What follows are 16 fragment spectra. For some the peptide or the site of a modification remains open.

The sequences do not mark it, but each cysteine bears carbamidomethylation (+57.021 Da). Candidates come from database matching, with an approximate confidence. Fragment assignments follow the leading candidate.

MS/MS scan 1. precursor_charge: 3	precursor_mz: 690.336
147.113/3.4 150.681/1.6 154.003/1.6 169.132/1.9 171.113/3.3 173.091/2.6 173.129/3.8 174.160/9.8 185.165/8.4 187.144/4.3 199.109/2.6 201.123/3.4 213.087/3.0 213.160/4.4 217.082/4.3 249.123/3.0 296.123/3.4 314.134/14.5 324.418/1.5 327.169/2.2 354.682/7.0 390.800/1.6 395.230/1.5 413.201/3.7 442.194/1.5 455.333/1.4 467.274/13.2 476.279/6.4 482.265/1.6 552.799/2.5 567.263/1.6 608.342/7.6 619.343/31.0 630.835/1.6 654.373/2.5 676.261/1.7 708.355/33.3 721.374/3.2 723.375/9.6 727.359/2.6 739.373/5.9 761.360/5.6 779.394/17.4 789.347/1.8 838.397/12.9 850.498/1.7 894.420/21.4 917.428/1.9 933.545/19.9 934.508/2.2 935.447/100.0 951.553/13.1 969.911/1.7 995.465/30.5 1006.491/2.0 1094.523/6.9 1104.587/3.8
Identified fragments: 708.355 is y6 | 995.465 is y9 | 894.420 is y8 | 779.394 is y7 | 314.134 is b3-18 | 354.682 is y6^2 | 1094.523 is y10 | 413.201 is b4-18 | 147.113 is y1 | 213.087 is b2-18 | 482.265 is y4 | 395.230 is y3
Potential peptides:
  ETTVATTAAEVTDAPESTFK (probable)
Molecular formula: C88H141N21O36 | Calculated monoisotopic mass: 2067.9848 Da | Intensity explained: 31% | Bonds covered: 8 of 19 | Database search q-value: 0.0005 | Taxon: Caenorhabditis elegans | Stretches of unproven order: E1-E10, P15-E16, T18-F19

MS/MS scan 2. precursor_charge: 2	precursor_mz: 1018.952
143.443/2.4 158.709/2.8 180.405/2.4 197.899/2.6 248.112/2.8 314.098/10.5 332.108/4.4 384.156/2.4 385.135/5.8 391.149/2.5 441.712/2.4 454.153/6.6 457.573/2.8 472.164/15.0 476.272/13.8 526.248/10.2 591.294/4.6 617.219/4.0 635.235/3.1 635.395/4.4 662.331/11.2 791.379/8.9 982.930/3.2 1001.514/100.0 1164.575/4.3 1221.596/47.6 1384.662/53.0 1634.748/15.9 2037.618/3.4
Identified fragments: 1001.514 is y9 | 1384.662 is y12 | 1221.596 is y11 | 1634.748 is y14 | 472.164 is b5-18 | 476.272 is y4 | 662.331 is y6 | 314.098 is b3-18 | 526.248 is int(PIEAD) | 791.379 is y7 | 385.135 is b4-18 | 591.294 is y5 | 332.108 is b3 | 1164.575 is y10 | 635.235 is b6-18 | 384.156 is int(YYG)
Potential peptides:
  EDSASYYGYPIEADSLEK (secure)
Molecular formula: C90H129N19O35 | Calculated monoisotopic mass: 2035.8898 Da | Intensity explained: 88% | Bonds covered: 10 of 17 | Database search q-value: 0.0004 | Taxon: Caenorhabditis elegans | Stretches of unproven order: E1-S3, S5-Y6, P10-I11, S15-K18

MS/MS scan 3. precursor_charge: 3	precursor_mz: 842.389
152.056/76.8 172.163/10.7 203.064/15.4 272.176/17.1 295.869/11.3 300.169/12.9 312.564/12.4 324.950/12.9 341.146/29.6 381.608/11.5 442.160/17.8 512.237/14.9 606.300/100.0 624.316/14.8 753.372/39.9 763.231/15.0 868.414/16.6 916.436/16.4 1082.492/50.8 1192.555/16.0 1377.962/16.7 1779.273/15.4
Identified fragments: 1082.492 is y9 | 272.176 is a2 | 868.414 is y7 | 512.237 is y4 | 300.169 is b2
Potential peptides:
  WLVDNDEELDTIDVNELDSYK (uncertain)

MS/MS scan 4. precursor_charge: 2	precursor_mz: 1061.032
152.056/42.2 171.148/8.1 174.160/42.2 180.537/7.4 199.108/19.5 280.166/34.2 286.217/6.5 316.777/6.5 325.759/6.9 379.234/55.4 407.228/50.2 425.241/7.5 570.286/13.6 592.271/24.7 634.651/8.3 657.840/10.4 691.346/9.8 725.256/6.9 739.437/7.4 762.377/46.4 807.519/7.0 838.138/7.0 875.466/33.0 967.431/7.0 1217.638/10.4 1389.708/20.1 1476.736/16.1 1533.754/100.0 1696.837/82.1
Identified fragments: 1533.754 is y15 | 1696.837 is y16 | 407.228 is b4-18 | 762.377 is y7 | 875.466 is y8 | 592.271 is y5 | 1389.708 is y13 | 199.108 is a2 | 1476.736 is y14 | 570.286 is b5-18 | 657.840 is y12-18^2 | 1217.638 is y11 | 691.346 is y6 | 425.241 is b4
Potential peptides:
  EPVVYGSGDQTILAVDCGLK (probable)
Molecular formula: C92H149N23O32S | Calculated monoisotopic mass: 2120.0460 Da | Intensity explained: 64% | Bonds covered: 9 of 19 | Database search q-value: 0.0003 | Taxon: Caenorhabditis elegans | Stretches of unproven order: E1-V4, G8-D9, Q10-I12, D16-K20

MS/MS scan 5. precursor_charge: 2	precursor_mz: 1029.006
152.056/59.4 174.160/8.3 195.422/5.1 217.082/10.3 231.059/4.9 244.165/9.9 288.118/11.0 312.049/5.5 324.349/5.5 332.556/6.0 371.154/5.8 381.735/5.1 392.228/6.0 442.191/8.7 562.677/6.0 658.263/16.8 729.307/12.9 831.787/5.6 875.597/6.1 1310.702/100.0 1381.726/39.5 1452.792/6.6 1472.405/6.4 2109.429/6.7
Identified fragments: 1310.702 is y12 | 1381.726 is y13 | 658.263 is b7-18 | 729.307 is b8-18 | 288.118 is int(SEA) | 217.082 is b2 | 244.165 is y2 | 1452.792 is y14
Potential peptides:
  SESEATAAPASVEQVVEQPK (probable)
Molecular formula: C86H141N23O35 | Calculated monoisotopic mass: 2055.9960 Da | Intensity explained: 58% | Bonds covered: 5 of 19 | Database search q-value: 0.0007 | Taxon: Caenorhabditis elegans | Stretches of unproven order: S1-E2, S3-T6, P9-Q18, P19-K20

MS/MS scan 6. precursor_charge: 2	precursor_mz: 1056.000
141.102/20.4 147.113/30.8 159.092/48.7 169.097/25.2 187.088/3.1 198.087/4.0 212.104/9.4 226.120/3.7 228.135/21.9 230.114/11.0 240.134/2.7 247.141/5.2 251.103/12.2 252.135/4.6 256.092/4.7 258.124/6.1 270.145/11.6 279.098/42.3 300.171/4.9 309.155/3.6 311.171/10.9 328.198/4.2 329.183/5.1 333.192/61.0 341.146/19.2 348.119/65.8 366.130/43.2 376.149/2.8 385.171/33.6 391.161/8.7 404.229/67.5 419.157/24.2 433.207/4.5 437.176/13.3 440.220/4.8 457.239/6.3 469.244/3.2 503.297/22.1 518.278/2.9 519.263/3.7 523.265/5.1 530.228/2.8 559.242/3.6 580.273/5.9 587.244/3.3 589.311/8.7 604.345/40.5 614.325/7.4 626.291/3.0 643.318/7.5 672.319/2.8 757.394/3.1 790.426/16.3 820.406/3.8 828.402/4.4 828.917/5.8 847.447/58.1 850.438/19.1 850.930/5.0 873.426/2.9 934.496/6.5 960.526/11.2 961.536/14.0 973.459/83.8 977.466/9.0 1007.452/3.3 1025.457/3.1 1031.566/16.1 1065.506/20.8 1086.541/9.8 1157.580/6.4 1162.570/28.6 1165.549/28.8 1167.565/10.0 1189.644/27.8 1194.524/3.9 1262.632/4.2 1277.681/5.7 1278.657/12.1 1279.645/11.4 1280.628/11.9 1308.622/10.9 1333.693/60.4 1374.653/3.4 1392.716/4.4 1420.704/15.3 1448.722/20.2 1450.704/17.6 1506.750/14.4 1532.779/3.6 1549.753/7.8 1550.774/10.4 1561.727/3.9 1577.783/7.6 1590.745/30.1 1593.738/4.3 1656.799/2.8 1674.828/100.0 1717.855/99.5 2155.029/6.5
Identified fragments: 1674.828 is y15 | 973.459 is y8 | 159.092 is imm. W | 251.103 is b2 | 1086.541 is y9 | 614.325 is y5 | 1157.580 is y10 | 1561.727 is y14 | 1007.452 is b9-18 | 1025.457 is b9 | 1656.799 is y15-18
Potential peptides:
  SYWLSTSEAIPMMPVNER (probable)
Molecular formula: C93H143N23O29S2 | Calculated monoisotopic mass: 2109.9863 Da | Intensity explained: 17% | Bonds covered: 7 of 17 | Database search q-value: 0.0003 | Taxon: Caenorhabditis elegans | Stretches of unproven order: S1-Y2, S5-E8, P11-M13, P14-R18

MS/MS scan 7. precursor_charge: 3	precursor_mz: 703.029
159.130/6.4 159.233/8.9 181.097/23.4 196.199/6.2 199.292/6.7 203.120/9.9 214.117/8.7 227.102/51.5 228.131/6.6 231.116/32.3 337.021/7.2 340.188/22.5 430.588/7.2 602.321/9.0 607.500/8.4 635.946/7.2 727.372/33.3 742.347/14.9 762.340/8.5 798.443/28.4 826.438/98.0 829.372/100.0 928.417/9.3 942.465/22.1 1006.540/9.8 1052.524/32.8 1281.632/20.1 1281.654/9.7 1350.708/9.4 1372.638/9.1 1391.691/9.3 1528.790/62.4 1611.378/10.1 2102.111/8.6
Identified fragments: 829.372 is y8 | 826.438 is b8 | 227.102 is int(PE) | 727.372 is b7 | 1052.524 is b10 | 798.443 is a8 | 340.188 is int(PEL) | 942.465 is y9 | 1281.632 is y12 | 742.347 is y7
Potential peptides:
  RLADVDGVPELISAGNMGHR (probable)
Molecular formula: C88H147N29O29S | Calculated monoisotopic mass: 2106.0640 Da | Intensity explained: 59% | Bonds covered: 6 of 19 | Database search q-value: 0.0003 | Taxon: Caenorhabditis elegans | Stretches of unproven order: R1-G7, P9-E10, A14-R20

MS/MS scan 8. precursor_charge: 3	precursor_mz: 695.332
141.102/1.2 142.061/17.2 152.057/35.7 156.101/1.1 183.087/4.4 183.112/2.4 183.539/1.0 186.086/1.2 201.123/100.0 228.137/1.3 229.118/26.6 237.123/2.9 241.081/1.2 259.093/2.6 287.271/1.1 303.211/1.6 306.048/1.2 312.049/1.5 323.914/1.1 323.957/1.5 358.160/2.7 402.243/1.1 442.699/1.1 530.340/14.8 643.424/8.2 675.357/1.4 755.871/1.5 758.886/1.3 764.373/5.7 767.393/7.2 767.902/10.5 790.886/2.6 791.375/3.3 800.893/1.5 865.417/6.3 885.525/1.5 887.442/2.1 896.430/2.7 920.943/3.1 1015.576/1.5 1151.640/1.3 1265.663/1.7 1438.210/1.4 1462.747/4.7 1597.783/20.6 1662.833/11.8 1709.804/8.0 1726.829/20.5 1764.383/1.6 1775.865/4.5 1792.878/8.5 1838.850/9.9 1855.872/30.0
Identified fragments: 201.123 is a2 | 1855.872 is y16 | 229.118 is b2 | 1597.783 is y14 | 1726.829 is y15 | 530.340 is y5 | 1662.833 is y15-64 | 1838.850 is y16-17 | 643.424 is y6 | 1709.804 is y15-17 | 1462.747 is y13-64 | 358.160 is b3 | 790.886 is y14-17^2 | 259.093 is int(EE) | 1265.663 is y11 | 303.211 is y2 | 885.525 is y8 | 186.086 is int(AN) | 241.081 is int(EE-18)
Potential peptides:
  DLEEANM(+15.99)NHENQLGGLRK (secure)
Molecular formula: C84H138N28O32S | Calculated monoisotopic mass: 2082.9753 Da | Intensity explained: 66% | Bonds covered: 8 of 17 | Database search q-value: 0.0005 | Taxon: Caenorhabditis elegans | Stretches of unproven order: D1-L2, A5-M7, N8-E10, N11-Q12, G14-L16, R17-K18

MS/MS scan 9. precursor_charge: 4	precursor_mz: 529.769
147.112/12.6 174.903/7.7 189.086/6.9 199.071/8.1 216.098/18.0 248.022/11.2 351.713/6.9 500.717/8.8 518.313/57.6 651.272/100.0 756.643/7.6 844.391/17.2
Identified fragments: 651.272 is b5 | 518.313 is y9^2 | 147.112 is y1
Potential peptides:
  RYTDDVDSEPETLHVVLK (uncertain)

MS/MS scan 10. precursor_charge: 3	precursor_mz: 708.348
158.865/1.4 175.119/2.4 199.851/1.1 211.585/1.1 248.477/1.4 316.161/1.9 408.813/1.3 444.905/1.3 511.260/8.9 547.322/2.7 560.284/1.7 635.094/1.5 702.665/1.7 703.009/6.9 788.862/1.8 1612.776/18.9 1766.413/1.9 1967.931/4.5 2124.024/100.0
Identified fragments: 1612.776 is y14 | 511.260 is b5 | 547.322 is y5 | 175.119 is y1 | 788.862 is b14^2
Potential peptides:
  RPAADNRPMTYSTDVSVSR (uncertain)

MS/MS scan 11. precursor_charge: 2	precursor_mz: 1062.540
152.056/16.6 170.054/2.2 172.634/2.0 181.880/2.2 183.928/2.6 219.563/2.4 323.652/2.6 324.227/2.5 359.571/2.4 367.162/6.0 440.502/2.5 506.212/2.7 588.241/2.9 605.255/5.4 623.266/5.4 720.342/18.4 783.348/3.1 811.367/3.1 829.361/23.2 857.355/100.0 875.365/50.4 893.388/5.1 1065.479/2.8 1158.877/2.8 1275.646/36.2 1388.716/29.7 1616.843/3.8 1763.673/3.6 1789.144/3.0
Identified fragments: 1275.646 is y12 | 1388.716 is y13 | 720.342 is y6 | 605.255 is b6-18 | 623.266 is b6 | 1616.843 is y15 | 506.212 is y4
Potential peptides:
  SSGYLDILGTANVITLDDEK (probable)
Molecular formula: C92H150N22O35 | Calculated monoisotopic mass: 2123.0634 Da | Intensity explained: 29% | Bonds covered: 6 of 19 | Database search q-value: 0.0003 | Taxon: Caenorhabditis elegans | Stretches of unproven order: S1-L5, G9-I14, T15-L16, D17-K20

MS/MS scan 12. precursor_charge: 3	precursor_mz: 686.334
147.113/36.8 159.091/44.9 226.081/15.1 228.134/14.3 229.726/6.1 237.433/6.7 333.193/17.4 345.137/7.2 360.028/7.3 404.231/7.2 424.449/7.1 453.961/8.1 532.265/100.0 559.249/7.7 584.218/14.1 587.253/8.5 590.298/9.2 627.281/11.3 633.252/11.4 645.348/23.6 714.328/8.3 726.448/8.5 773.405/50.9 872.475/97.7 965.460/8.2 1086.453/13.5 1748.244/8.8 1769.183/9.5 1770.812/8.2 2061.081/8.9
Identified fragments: 532.265 is y4 | 872.475 is y7 | 773.405 is y6 | 159.091 is imm. W | 645.348 is y5 | 228.134 is int(VQ) | 584.218 is b5-17 | 1086.453 is b9 | 714.328 is b6
Potential peptides:
  QLDEDIENEVVQIGWNR (probable)
Molecular formula: C88H137N25O32 | Calculated monoisotopic mass: 2055.9861 Da | Intensity explained: 63% | Bonds covered: 6 of 16 | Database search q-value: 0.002 | Stretches of unproven order: Q1-I6, E7-E9, G14-R17

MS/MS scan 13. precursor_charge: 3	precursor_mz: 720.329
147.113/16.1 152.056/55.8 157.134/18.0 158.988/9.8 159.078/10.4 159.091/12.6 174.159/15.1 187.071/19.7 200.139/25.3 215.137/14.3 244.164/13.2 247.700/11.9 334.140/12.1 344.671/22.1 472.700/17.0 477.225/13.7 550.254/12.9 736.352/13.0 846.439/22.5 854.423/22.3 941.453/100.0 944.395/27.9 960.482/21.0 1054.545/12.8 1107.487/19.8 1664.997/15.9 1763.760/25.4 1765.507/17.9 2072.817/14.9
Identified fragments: 941.453 is y8 | 200.139 is a2 | 854.423 is y7 | 147.113 is y1 | 477.225 is y4 | 736.352 is y6-17 | 1054.545 is y9
Potential peptides:
  NLQMNDSCAAISTYLNSEK (probable)
Molecular formula: C88H143N25O34S2 | Calculated monoisotopic mass: 2157.9671 Da | Intensity explained: 33% | Bonds covered: 5 of 18 | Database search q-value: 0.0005 | Taxon: Caenorhabditis elegans | Stretches of unproven order: N1-A10, T13-L15, N16-E18

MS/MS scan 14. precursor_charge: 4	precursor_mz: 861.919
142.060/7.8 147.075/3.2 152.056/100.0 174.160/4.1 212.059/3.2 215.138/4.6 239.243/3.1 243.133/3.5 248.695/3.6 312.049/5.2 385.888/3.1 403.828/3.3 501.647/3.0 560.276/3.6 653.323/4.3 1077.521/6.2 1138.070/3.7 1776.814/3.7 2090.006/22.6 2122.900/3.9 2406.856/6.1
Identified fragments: 2090.006 is y19 | 215.138 is a2 | 653.323 is b7-18 | 1138.070 is y21^2 | 1776.814 is y16-18 | 243.133 is b2 | 147.075 is y1
Potential peptides:
  ELASAQAALDAENAPVVNAHHAQAQHVEPVDNQ (uncertain)

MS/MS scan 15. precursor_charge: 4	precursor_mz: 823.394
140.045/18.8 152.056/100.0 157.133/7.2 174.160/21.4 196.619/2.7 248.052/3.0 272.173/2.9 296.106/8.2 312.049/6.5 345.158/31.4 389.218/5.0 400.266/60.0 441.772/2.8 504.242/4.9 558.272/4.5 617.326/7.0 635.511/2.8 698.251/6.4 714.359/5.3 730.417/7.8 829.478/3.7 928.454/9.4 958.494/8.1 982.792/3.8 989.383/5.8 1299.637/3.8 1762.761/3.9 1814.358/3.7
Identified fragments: 400.266 is y3 | 345.158 is b3 | 928.454 is y27^3 | 958.494 is y8 | 157.133 is a2 | 714.359 is y13^2 | 504.242 is int(PVGSY)
Potential peptides:
  IACYPVGSYHNPSFGGVGPSDAVQVESDPRK (uncertain)

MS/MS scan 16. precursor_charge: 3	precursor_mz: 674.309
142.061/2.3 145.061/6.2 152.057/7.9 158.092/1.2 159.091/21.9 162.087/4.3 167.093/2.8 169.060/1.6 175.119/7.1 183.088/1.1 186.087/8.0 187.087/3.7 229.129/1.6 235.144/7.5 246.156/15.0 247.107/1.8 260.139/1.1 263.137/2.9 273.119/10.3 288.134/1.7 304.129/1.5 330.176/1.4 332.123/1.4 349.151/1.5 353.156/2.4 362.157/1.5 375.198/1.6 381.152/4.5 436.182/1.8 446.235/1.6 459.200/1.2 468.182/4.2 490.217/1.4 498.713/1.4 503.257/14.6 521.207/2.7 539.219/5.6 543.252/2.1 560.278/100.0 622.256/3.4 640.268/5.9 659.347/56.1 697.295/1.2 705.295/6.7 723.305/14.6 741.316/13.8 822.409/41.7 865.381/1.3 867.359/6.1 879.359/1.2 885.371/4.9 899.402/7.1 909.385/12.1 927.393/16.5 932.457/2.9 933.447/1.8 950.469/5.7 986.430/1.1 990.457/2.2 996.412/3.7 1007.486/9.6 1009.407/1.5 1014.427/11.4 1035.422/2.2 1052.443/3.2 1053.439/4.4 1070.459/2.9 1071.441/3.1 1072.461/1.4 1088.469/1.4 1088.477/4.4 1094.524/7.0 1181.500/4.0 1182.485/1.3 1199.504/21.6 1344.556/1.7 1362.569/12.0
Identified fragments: no assignments
Potential peptides: unidentified

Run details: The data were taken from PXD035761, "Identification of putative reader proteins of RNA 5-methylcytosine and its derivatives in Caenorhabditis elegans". This one is from Caenorhabditis elegans. Whole-worm lysate pulldown with biotinylated modified RNA baits; TCEP reduction, iodoacetamide alkylation, Lys-C/trypsin digestion, C18 desalting; nano RP-LC (50 cm EASY-Spray C18, 4 h gradient) on Q Exactive, DDA top-15 HCD; MaxQuant, iBAQ. Digestion enzyme: trypsin. The mass spectrometer used for acquisition was Q Exactive. Note that fragments of known charge are reported as if singly charged.